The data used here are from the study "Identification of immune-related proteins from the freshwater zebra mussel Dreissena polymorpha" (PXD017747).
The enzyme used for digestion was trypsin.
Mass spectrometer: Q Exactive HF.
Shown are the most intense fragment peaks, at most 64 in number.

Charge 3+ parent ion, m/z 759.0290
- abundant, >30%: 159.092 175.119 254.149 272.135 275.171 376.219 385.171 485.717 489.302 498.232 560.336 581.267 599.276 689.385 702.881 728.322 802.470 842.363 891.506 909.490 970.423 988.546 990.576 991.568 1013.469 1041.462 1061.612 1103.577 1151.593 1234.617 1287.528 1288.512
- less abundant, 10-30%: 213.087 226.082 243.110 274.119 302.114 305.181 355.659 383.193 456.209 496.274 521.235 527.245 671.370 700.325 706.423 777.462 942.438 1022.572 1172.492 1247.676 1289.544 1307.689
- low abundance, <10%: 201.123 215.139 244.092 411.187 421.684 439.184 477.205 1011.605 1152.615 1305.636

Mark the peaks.
immonium W = 159.092; y2-17 = 201.123; DP internal = 213.087; IT internal = 215.139; EN-18 internal = 226.082; NQ internal = 243.110; EN internal = 244.092; b2 = 272.135; DW-28 internal = 274.119; y3 = 275.171; DW internal = 302.114; b6-18(2+) = 355.659; y4 = 376.219; b7(2+) = 421.684; b8-17(2+) = 477.205; b8(2+) = 485.717; y5 = 489.302; b4 = 498.232; b9(2+) = 521.235; y6 = 560.336; b5-18 = 581.267; b5 = 599.276; y7-18 = 671.370; y7 = 689.385; a6 = 700.325; b6 = 728.322; y8 = 802.470; b7 = 842.363; b8 = 970.423; y9 = 988.546; a9 = 1013.469; b9 = 1041.462; y10 = 1103.577; b10 = 1172.492; y11 = 1234.617; b11 = 1287.528; y12 = 1305.636

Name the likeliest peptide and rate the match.
RDPETENQAMDWIEAITGAK
Match probability: 99%
Lower-ranked matches: none found